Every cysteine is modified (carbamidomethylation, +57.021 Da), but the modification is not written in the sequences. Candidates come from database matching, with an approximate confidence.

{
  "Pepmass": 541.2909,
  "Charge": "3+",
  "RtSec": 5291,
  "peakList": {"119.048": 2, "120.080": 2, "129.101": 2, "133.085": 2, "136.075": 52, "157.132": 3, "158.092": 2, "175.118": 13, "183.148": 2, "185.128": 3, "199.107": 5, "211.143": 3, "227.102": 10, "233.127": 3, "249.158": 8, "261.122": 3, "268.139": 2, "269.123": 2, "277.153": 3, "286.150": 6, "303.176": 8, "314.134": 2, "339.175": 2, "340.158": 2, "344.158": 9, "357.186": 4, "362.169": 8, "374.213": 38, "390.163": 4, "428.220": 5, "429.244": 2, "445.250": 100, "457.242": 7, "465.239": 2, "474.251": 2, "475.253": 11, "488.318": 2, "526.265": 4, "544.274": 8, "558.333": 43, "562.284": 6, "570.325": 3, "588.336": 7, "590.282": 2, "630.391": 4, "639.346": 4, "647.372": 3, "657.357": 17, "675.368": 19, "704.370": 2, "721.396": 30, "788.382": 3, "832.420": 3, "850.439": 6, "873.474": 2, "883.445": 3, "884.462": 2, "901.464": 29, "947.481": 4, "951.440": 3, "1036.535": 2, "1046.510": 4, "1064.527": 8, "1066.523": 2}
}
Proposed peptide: LPYTLSPEYLAAQR
Probability: 99%
Chemical formula: C75H116N18O22; Error: -0.2 ppm; Bonds covered: 10 of 13
Explained peaks: 445.250: y4, 136.075: Y immonium, 558.333: y5, 721.396: y6, 901.464: b8, 675.368: b6, 657.357: b6-H2O, 175.118: y1, 475.253: b4, 227.102: internal PE, 344.158: internal PYT-H2O, 249.158: internal YL-CO, 1064.527: b9, 362.169: internal PYT, 303.176: y2, 588.336: b5, 457.242: b4-H2O, 850.439: y7, 286.150: y2-NH3, 562.284: internal PYTLS, 199.107: internal PE-CO, 428.220: y4-NH3, 390.163: internal PEY, 1046.510: b9-H2O, 357.186: y3-NH3, 647.372: a6, 883.445: b8-H2O, 261.122: internal PY, 233.127: internal PY-CO, 832.420: y7-H2O, 570.325: b5-H2O, 185.128: internal LA, 157.132: internal LA-CO, 277.153: internal YL, 211.143: b2, 183.148: a2, 474.251: y8^2, 314.134: internal SPE, 465.239: y8-H2O^2, 158.092: y1-NH3, 1036.535: a9, 704.370: y6-NH3

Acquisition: Seawater sequentially filtered (10, 3, 0.2 µm); 0.2 µm filter proteins extracted, TCA precipitated, SDS-PAGE separated into 20 gel slices, in-gel trypsin digestion; label-free LC-MS/MS on Q Exactive. Sample details: organism: bacterioplankton community (unclassified bacteria); material: seawater, 0.2-3 µm filter fraction (free-living bacteria); setting: coastal North Sea, 1 m depth, spring phytoplankton bloom; time: sampling day 7; time of day: 9 pm (late); fraction: gel slice 19. Proteins were subjected to digestion with trypsin. Recorded with HCD fragmentation (instrument: Q Exactive).